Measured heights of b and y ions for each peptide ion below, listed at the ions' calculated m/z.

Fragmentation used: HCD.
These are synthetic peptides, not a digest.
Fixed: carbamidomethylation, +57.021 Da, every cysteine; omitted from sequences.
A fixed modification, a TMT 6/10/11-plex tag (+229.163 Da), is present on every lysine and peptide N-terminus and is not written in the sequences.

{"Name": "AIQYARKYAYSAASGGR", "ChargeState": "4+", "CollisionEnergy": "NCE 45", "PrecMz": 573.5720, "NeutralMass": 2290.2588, "peaks": [[175.1190, 88, "y1"], [232.1404, 13, "y2"], [289.1619, 20, "y3"], [301.2073, 93, "b1"], [376.1939, 37, "y4"], [414.2914, 100, "b2"], [447.2310, 40, "y5"], [466.7794, 7, "b6 2+"], [508.6415, 6, "b9 3+"], [518.2681, 41, "y6"], [542.3500, 96, "b3"], [592.0066, 13, "b11 3+"], [605.3002, 53, "y7"], [615.6856, 8, "b12 3+"], [705.4133, 36, "b4"], [768.3635, 39, "y8"], [776.4504, 13, "b5"], [839.4006, 23, "y9"], [932.5515, 12, "b6"], [1002.4639, 17, "y10"]]}

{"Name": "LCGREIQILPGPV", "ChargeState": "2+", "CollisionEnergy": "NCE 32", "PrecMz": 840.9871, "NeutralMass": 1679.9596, "peaks": [[215.1390, 71, "y2"], [272.1605, 25, "y3"], [343.2543, 10, "b1"], [369.2133, 92, "y4"], [479.7707, 2, "b6 2+"], [482.2973, 14, "y5"], [503.2849, 2, "b2"], [543.8000, 27, "b7 2+"], [560.3064, 2, "b3"], [600.3420, 46, "b8 2+"], [656.8841, 100, "b9 2+"], [705.4105, 14, "b10 2+"], [716.4075, 2, "b4"], [733.9212, 28, "b11 2+"], [782.4476, 3, "b12 2+"], [845.4501, 2, "b5"], [958.5342, 1, "b6"], [1086.5928, 5, "b7"], [1178.6892, 1, "y11"], [1199.6768, 13, "b8"], [1312.7609, 44, "b9"], [1338.7198, 4, "y12"], [1466.8351, 4, "b11"]]}

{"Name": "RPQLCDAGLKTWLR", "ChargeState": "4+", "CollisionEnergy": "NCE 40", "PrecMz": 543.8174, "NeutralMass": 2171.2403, "peaks": [[175.1190, 100, "y1"], [193.6393, 5, "b1 2+"], [242.1657, 2, "b2 2+"], [288.2030, 9, "y2"], [306.1950, 7, "b3 2+"], [362.7370, 2, "b4 2+"], [368.2360, 2, "y7 3+"], [386.2713, 12, "b1"], [442.7523, 9, "b5 2+"], [466.7976, 5, "y5 2+"], [474.2823, 9, "y3"], [483.3241, 28, "b2"], [500.2658, 72, "b6 2+"], [523.3396, 12, "y6 2+"], [533.3131, 44, "b10 3+"], [535.7844, 12, "b7 2+"], [551.8503, 19, "y7 2+"], [564.2951, 40, "b8 2+"], [566.9957, 35, "b11 3+"], [575.3300, 16, "y4"], [587.3689, 77, "y8 2+"], [611.3827, 2, "b3"], [620.8371, 9, "b9 2+"], [629.0222, 12, "b12 3+"], [644.8824, 33, "y9 2+"], [666.7168, 21, "b13 3+"], [724.8977, 37, "y10 2+"], [781.4398, 9, "y11 2+"], [799.4661, 5, "b10 2+"], [849.9899, 5, "b11 2+"], [884.4974, 5, "b5"], [893.9954, 7, "y13 2+"], [999.5243, 9, "b6"], [1127.5829, 7, "b8"], [1240.6670, 5, "b9"]]}

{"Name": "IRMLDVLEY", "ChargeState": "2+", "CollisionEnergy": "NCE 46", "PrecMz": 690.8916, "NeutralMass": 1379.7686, "peaks": [[182.0812, 12, "y1"], [343.2543, 7, "b1"], [372.2436, 4, "b4 2+"], [429.7571, 100, "b5 2+"], [479.2913, 4, "b6 2+"], [499.3554, 5, "b2"], [535.8333, 1, "b7 2+"], [630.3959, 4, "b3"], [743.4799, 4, "b4"], [858.5069, 47, "b5"], [957.5753, 3, "b6"]]}

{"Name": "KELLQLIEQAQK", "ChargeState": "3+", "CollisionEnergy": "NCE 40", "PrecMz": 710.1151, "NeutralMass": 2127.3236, "peaks": [[294.2177, 1, "b1 2+"], [358.7390, 23, "b2 2+"], [376.2757, 22, "y1"], [415.2810, 26, "b3 2+"], [471.8231, 28, "b4 2+"], [504.3343, 17, "y2"], [535.8524, 100, "b5 2+"], [575.3714, 22, "y3"], [587.4281, 4, "b1"], [592.3943, 37, "b6 2+"], [648.9364, 8, "b7 2+"], [703.4300, 13, "y4"], [713.4577, 7, "b8 2+"], [716.4707, 6, "b2"], [777.4870, 2, "b9 2+"], [829.5547, 8, "b3"], [832.4726, 22, "y5"], [942.6389, 10, "b4"], [945.5566, 11, "y6"], [1058.6407, 5, "y7"], [1070.6974, 15, "b5"], [1183.7815, 6, "b6"], [1186.6993, 2, "y8"], [1296.8655, 2, "b7"], [1299.7833, 1, "y9"], [1425.9081, 1, "b8"]]}

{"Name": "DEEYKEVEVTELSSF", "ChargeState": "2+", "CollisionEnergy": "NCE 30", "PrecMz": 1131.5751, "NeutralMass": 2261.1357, "peaks": [[166.0863, 2, "y1"], [253.1183, 4, "y2"], [345.1971, 12, "b1"], [453.2344, 2, "y4"], [474.2397, 4, "b2"], [603.2823, 5, "b3"], [676.3609, 15, "b7 2+"], [683.3246, 3, "y6"], [740.8822, 42, "b8 2+"], [766.3456, 2, "b4"], [790.4164, 35, "b9 2+"], [840.9402, 26, "b10 2+"], [905.4615, 100, "b11 2+"], [962.0036, 62, "b12 2+"], [1005.5196, 38, "b13 2+"], [1049.0356, 14, "b14 2+"], [1123.6035, 4, "b5"], [1252.6461, 3, "b6"], [1351.7146, 3, "b7"], [1480.7572, 5, "b8"], [1579.8256, 2, "b9"]]}

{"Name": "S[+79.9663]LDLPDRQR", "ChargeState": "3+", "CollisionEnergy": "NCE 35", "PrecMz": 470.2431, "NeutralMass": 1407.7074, "peaks": [[175.1190, 6, "y1"], [230.1430, 16, "y3 2+"], [287.6564, 1, "y4 2+"], [303.1775, 3, "y2"], [336.1828, 13, "y5 2+"], [392.7249, 100, "y6 2+"], [397.1686, 3, "b1"], [450.2383, 2, "y7 2+"], [459.2786, 2, "y3"], [506.7803, 2, "y8 2+"], [625.2796, 12, "b3"], [671.3583, 1, "y5"]]}

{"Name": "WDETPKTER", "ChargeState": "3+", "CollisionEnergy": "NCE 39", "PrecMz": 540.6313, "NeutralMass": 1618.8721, "peaks": [[175.1190, 100, "y1"], [203.1082, 4, "y3 2+"], [304.1616, 5, "y2"], [381.7372, 2, "y4 2+"], [405.2092, 6, "y3"], [416.2495, 15, "b1"], [430.2636, 26, "y5 2+"], [480.7874, 44, "y6 2+"], [531.2765, 86, "b2"], [545.3087, 100, "y7 2+"], [602.8222, 22, "y8 2+"], [608.3423, 34, "b6 2+"], [658.8661, 13, "b7 2+"], [660.3190, 51, "b3"], [723.3875, 63, "b8 2+"], [761.3668, 20, "b4"], [859.5199, 10, "y5"], [960.5676, 2, "y6"]]}

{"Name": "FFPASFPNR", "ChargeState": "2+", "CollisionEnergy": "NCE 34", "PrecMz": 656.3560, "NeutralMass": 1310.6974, "peaks": [[175.1190, 38, "y1"], [377.2386, 87, "b1"], [386.2146, 16, "y3"], [394.7061, 4, "y7 2+"], [468.2403, 2, "y8 2+"], [524.3070, 73, "b2"], [533.2831, 7, "y4"], [620.3151, 8, "y5"], [621.3598, 4, "b3"], [691.3522, 8, "y6"], [692.3969, 14, "b4"], [779.4290, 32, "b5"], [788.4050, 100, "y7"], [926.4974, 35, "b6"], [935.4734, 47, "y8"], [1137.5930, 12, "b8"]]}

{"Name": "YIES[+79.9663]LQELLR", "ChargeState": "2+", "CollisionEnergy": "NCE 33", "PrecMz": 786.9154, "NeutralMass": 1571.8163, "peaks": [[175.1190, 100, "y1"], [288.2030, 18, "y2"], [393.2336, 74, "b1"], [401.2871, 58, "y3"], [506.3176, 42, "b2"], [530.3297, 24, "y4"], [635.3602, 47, "b3"], [658.3882, 26, "y5"], [771.4723, 68, "y6"], [938.4707, 10, "y7"], [1043.5012, 14, "b6"], [1172.5438, 16, "b7"]]}

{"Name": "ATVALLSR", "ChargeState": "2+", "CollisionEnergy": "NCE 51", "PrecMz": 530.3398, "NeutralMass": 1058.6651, "peaks": [[175.1190, 74, "y1"], [262.1510, 14, "y2"], [301.2073, 35, "b1"], [375.2350, 7, "y3"], [402.2550, 60, "b2"], [488.3191, 4, "y4"], [501.3234, 88, "b3"], [559.3562, 6, "y5"], [572.3605, 100, "b4"], [658.4246, 3, "y6"], [685.4446, 11, "b5"], [759.4723, 4, "y7"]]}